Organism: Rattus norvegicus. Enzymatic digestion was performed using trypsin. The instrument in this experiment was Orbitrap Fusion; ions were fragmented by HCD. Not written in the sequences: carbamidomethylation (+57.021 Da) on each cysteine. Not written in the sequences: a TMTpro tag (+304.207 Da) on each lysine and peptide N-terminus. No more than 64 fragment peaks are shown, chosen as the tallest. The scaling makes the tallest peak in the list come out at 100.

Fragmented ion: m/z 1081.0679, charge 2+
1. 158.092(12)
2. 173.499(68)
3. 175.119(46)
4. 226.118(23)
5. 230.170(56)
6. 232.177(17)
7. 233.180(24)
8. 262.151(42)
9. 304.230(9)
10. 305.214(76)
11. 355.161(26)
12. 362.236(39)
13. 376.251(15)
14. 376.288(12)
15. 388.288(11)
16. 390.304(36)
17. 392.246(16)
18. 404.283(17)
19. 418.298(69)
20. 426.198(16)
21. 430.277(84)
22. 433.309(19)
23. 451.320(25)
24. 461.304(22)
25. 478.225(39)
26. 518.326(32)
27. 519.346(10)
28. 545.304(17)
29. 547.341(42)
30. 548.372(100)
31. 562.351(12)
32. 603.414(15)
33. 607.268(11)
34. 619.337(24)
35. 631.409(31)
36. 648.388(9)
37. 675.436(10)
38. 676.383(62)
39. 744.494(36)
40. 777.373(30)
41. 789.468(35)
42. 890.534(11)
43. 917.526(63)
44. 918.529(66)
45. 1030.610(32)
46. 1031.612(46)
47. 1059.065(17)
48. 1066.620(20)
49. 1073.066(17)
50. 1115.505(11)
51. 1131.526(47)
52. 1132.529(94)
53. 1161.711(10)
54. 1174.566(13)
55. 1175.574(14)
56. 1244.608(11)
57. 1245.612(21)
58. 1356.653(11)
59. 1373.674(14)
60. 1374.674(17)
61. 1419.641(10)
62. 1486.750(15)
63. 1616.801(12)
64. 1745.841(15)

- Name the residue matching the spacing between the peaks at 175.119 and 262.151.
  The spacing of 87.032 matches serine (S), whose residue mass is 87.032.

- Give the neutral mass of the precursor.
  2160.121 Da, from (m/z − 1.00728) × 2.

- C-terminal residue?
  The residue is arginine (R).

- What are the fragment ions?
  158.092 = y1-NH3, 175.119 = y1, 262.151 = y2, 305.214 = cleaved tag, 355.161 = int. PQE, 390.304 = a1, 418.298 = b1, 426.198 = int. PQEA, 478.225 = y4, 519.346 = a2, 547.341 = b2, 607.268 = y5, 648.388 = a3, 676.383 = b3, 777.373 = y7, 789.468 = b4, 917.526 = b5, 918.529 = b5 isotope, 1030.610 = b6, 1131.526 = y10, 1244.608 = y11

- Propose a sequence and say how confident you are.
  LEELQLPQEAVESESR
Conf.: 99%

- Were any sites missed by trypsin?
  Zero missed sites.

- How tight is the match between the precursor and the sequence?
  Calculated m/z 1081.0690 implies an error of -1.0 ppm.

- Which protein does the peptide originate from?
  Brevican core protein (Bcan, P55068), residues 382 to 397.